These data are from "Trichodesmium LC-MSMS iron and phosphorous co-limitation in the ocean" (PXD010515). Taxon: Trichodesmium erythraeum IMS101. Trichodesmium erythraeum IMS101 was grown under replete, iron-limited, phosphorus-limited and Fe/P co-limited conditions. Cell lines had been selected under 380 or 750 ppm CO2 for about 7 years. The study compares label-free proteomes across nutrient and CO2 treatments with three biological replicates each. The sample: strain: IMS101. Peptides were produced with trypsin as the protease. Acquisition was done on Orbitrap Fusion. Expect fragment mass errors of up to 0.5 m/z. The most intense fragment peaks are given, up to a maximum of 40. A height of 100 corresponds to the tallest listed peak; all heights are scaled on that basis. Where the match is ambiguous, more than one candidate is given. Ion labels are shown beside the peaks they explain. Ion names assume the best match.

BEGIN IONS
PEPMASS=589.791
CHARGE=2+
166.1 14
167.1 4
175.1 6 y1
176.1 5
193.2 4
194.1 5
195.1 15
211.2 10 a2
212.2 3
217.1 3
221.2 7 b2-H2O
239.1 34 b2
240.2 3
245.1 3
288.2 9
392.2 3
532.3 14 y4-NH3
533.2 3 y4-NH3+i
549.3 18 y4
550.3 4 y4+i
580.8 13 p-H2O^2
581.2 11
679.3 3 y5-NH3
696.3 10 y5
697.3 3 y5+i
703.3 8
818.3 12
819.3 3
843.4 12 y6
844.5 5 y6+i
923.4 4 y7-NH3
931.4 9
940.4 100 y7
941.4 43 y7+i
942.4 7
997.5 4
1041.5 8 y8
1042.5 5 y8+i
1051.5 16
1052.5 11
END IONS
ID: HTPFFPNYR [very strong]
PTMs: none | Molecular formula: C57H75N15O13 | Backbone bonds with an ion: 6 of 8 | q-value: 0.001 | Source protein: Elongation factor Tu (tuf, Q118Z2) | Residues: 330-338 | Observed mass: 1177.567 Da | Residues whose order the peaks leave open: P6-Y8